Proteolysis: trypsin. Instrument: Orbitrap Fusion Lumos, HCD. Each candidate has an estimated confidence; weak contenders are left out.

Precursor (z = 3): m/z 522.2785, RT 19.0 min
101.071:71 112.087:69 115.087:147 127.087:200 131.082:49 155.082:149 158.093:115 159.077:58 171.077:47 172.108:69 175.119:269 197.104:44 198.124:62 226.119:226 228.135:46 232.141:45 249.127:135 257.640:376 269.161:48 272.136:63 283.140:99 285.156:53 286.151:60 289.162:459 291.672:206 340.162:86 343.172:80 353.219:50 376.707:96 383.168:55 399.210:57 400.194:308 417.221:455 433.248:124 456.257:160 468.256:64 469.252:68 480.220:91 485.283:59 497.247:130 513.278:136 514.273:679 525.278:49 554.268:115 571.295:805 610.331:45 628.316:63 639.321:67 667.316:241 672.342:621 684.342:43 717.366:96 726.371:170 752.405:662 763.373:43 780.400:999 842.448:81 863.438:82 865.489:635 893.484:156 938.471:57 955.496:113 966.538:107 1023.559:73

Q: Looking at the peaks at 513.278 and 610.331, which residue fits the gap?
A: Peak-to-peak difference 97.053; matches proline (P), residue mass 97.053.

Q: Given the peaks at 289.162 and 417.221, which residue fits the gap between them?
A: The two peaks differ by 128.059; this matches glutamine (Q), residue mass 128.059.

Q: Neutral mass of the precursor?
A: Applying (m/z − 1.00728) × 3 yields 1563.814 Da.

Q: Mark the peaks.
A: 175.119: y1 +R, 232.141: y2 +G, 289.162: y3 +G, 417.221: y4 +Q, 514.273: y5 +P, 257.640: y5++, 571.295: y6 +G, 286.151: y6++, 672.342: y7 +T, 842.448: y9 +GL, 955.496: y10 +P[Oxidation], 726.371: y15++, 456.257: b4, 513.278: b5 +G, 610.331: b6 +P, 780.400: b8 +P[Oxidation]G, 893.484: b9 +L, 158.093: y1-NH3, 272.136: y3-NH3, 399.210: y4-H2O, 400.194: y4-NH3, 497.247: y5-NH3, 249.127: y5-NH3++, 554.268: y6-NH3, 938.471: y10-NH3, 469.252: y10-H2O++, 717.366: y15-H2O++, 763.373: b8-NH3, 485.283: a5, 752.405: a8, 865.489: a9, 127.087: internal GP-CO, 131.082: internal TG-CO, 155.082: internal GP, 159.077: internal TG, 171.077: internal P[Oxidation]G, 198.124: internal PQ-CO, 226.119: internal PQ, 283.140: internal GPQ, 340.162: internal GPQG, 343.172: internal GER, 101.071: imm(Q), 112.087: imm(R-NH3)

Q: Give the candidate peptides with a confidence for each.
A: IGERGPP[Oxidation]GLTGPQGGR
Reliability: 90%

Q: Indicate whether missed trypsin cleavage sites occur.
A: missed=1; after R4.

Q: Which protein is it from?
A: Thrombospondin-like N-terminal domain-containing protein (O3P69_007548, A0AAW0V070), residues 966 to 981.

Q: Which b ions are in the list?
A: b4, b5, b6, b8 and b9.